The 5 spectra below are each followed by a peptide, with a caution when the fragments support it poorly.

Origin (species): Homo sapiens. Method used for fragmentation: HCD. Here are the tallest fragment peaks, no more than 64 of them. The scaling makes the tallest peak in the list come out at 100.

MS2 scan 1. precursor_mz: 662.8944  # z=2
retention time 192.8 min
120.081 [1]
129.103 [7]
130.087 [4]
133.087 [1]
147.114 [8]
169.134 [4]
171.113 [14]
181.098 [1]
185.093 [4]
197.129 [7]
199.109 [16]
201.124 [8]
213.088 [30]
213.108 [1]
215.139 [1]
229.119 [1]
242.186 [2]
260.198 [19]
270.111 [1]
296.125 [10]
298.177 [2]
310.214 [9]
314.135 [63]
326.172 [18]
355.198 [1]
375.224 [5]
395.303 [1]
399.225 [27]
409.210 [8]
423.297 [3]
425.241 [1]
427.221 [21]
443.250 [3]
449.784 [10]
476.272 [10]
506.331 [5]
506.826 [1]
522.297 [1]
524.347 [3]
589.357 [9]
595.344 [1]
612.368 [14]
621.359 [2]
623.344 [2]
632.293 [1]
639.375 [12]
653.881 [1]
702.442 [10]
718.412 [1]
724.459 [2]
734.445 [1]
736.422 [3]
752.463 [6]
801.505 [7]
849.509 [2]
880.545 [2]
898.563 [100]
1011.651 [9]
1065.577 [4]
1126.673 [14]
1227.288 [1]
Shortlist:
  TPDLPVLLTDLK: firm
Elemental formula: C61H105N13O19
Matched intensity: 96%
Bond coverage: 11 of 11
Residues whose order the peaks leave open: none
What each peak is:
898.563,y8
314.135,b3
213.088,int(PD)
399.225,a4
427.221,b4
260.198,y2
326.172,int(PDL)
199.109,b2
171.113,a2
1126.673,y10
612.368,y11^2
639.375,int(PVLLTD)
449.784,y8^2
476.272,y4
702.442,y6
296.125,b3-H2O
1011.651,y9
589.357,y5
310.214,int(LPV)
147.114,y1
201.124,int(DL-CO)
409.210,b4-H2O
197.129,int(PV)
129.103,y1-H2O
801.505,y7
506.331,y9^2
375.224,y3
169.134,int(PV-CO)
130.087,y1-NH3
185.093,int(PD-CO)
1065.577,b10
423.297,int(LPVL)
524.347,int(PVLLT)
736.422,b7
443.250,int(LLTD)
880.545,y8-H2O
849.509,b8
623.344,b6
242.186,y2-H2O
425.241,int(DLPV)
215.139,int(LT)
653.881,precursor-H2O^2
718.412,b7-H2O
595.344,a6
522.297,int(PDLPV)
229.119,int(DL)
181.098,b2-H2O

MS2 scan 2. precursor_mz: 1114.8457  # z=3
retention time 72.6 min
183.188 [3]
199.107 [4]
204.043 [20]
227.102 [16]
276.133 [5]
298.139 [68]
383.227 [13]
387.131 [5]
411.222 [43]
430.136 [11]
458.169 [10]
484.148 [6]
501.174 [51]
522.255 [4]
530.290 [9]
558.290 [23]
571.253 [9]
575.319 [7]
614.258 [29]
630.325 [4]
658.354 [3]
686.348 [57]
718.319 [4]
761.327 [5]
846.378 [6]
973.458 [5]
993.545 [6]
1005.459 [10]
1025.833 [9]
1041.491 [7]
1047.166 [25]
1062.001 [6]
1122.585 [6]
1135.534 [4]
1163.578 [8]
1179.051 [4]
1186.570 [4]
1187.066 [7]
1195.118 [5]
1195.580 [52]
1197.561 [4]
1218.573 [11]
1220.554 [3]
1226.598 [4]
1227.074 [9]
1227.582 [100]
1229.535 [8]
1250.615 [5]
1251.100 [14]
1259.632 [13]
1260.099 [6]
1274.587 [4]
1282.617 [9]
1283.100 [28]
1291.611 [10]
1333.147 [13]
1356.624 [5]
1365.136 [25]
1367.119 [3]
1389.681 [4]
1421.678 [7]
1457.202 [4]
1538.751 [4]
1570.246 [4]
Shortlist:
  C(+57.02)PEAIFQPSFLGIESSGIHETTFNSIMK(+42.01)C(+57.02): tentative
What each peak is:
458.169,b4
571.253,b5
846.378,b7
387.131,b3
718.319,b6
1367.119,b25-NH3^2

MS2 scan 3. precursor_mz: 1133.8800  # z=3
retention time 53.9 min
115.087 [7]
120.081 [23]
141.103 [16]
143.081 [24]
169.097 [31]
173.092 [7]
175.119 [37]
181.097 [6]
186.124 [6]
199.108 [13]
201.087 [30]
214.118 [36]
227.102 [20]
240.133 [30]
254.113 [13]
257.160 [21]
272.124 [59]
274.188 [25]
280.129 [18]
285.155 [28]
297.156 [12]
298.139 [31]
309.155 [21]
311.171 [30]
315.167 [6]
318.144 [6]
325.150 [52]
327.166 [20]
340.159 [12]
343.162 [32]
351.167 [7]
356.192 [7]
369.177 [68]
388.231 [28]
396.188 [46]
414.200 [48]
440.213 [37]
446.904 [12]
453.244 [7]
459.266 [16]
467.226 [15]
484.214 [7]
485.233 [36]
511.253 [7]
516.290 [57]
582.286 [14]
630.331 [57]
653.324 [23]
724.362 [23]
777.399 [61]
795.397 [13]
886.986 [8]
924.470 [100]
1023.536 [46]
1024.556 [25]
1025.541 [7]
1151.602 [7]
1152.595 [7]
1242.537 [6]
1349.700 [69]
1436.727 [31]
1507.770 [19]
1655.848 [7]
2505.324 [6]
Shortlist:
  AEAAAAPAAASGPNQMSFTFASPTQVFFNGANVR with an M+1 precursor: good
Elemental formula: C150H224N42O47S
Matched intensity: 81%
Bond coverage: 22 of 33
Residues whose order the peaks leave open: A1-E2, S11-F20, P23-T24
What each peak is:
924.470,y8
1349.700,y12
777.399,y7
272.124,b3
516.290,y5
630.331,y6
325.150,b4-H2O
414.200,b5
396.188,b5-H2O
1023.536,y9
175.119,y1
485.233,b6
214.118,int(NV)
343.162,b4
1436.727,y13
169.097,int(AP)
240.133,int(AAP)
311.171,int(AAAP)
201.087,b2
388.231,y3
285.155,int(ANV)
274.188,y2
143.081,int(AA)
653.324,b8
120.081,imm F
724.362,b9
309.155,int(PTQ-H2O)
257.160,y2-NH3
327.166,int(PTQ)
1507.770,y14
459.266,y4
141.103,int(AP-CO)
467.226,b6-H2O
582.286,b7
254.113,b3-H2O
795.397,b10
199.108,int(PT)
340.159,int(PNQ)
115.087,int(AA-CO)
173.092,a2
1151.602,y10
315.167,a4
186.124,int(NV-CO)
181.097,int(PT-H2O)

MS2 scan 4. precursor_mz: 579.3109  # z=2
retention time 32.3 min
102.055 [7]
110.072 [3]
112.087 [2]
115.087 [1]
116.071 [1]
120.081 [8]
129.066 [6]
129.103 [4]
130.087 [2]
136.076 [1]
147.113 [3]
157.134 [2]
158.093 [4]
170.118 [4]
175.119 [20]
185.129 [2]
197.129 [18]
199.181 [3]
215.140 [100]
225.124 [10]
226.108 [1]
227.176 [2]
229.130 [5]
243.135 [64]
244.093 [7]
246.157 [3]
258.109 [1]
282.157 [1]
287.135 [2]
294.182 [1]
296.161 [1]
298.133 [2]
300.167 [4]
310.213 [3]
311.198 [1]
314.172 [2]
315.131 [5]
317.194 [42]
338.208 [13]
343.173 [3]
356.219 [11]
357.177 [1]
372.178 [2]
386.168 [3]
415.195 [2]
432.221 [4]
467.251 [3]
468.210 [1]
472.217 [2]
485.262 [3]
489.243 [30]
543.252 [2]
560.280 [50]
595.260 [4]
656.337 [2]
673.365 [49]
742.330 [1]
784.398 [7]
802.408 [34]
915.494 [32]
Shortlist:
  EILELAGN(+0.98)AAR: firm
Elemental formula: C49H84N14O18
Matched intensity: 88%
Bond coverage: 9 of 10
Residues whose order the peaks leave open: E1-I2
What each peak is:
215.140,a2
243.135,b2
560.280,y6
673.365,y7
317.194,y3
802.408,y8
915.494,y9
489.243,y5
175.119,y1
338.208,b3-H2O
356.219,b3
225.124,b2-H2O
784.398,y8-H2O
102.055,a1
244.093,int(AGN(+0.98))
129.066,int(AG)
315.131,int(AGN(+0.98)A)
229.130,y2-NH3
158.093,y1-NH3
300.167,y3-NH3
432.221,y4
467.251,b4-H2O
485.262,b4
246.157,y2
199.181,int(IL-CO)
227.176,int(IL)
314.172,int(ELA)
472.217,y5-NH3
543.252,y6-NH3
185.129,int(LA)
415.195,y4-NH3
112.087,imm R-NH3
157.134,int(LA-CO)
656.337,y7-NH3
357.177,int(LAGN(+0.98))
296.161,int(ELA-H2O)
258.109,int(N(+0.98)AA)

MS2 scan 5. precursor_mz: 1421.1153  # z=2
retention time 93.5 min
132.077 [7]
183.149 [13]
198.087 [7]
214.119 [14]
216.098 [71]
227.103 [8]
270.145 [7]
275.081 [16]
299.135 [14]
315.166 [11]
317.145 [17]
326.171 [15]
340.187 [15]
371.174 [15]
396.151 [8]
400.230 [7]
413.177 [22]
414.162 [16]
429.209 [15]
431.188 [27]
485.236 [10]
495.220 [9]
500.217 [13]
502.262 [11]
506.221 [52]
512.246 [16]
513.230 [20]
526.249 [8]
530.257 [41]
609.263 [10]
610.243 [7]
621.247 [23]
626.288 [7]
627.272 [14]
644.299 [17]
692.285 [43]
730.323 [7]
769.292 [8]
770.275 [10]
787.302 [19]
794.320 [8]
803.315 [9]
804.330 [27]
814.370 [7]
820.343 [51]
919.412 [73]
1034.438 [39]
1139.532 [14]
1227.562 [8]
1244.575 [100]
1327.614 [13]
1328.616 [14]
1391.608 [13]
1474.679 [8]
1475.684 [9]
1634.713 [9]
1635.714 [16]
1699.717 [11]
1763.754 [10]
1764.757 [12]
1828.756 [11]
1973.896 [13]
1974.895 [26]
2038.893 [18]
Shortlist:
  TNTNVNC(+57.02)PIEC(+57.02)FM(+15.99)PLDVQADREDS: firm
Elemental formula: C115H181N33O45S3
Matched intensity: 84%
Bond coverage: 14 of 23
Residues whose order the peaks leave open: T1-N2, P8-F12, P14-L15, R21-S24
What each peak is:
1244.575,y11
919.412,y8
216.098,b2
506.221,y4
820.343,y7
692.285,y6
530.257,b5
1034.438,y9
431.188,b4
804.330,b7
1974.895,y17-CH4SO 13C
621.247,y5
413.177,b4-H2O
513.230,b5-NH3
787.302,b7-NH3
317.145,b3
644.299,b6
275.081,int(NC(+57.02))
1635.714,y14-CH4SO 13C
512.246,b5-H2O
414.162,b4-NH3
326.171,int(PLD)
371.174,int(C(+57.02)PI)
340.187,int(PIE)
429.209,int(NTNV)
627.272,b6-NH3
1328.616,y12-CH4SO 13C
214.119,int(NV)
299.135,b3-H2O
500.217,int(C(+57.02)PIE)
1973.896,y17-CH4SO
1327.614,y12-CH4SO
1391.608,y12
1764.757,y15-CH4SO 13C
315.166,int(TNV)
502.262,a5
1763.754,y15-CH4SO
1634.713,y14-CH4SO
803.315,y7-NH3
1475.684,y13-CH4SO 13C
1474.679,y13-CH4SO
794.320,int(PIEC(+57.02)FM(+15.99))
198.087,b2-H2O
626.288,b6-H2O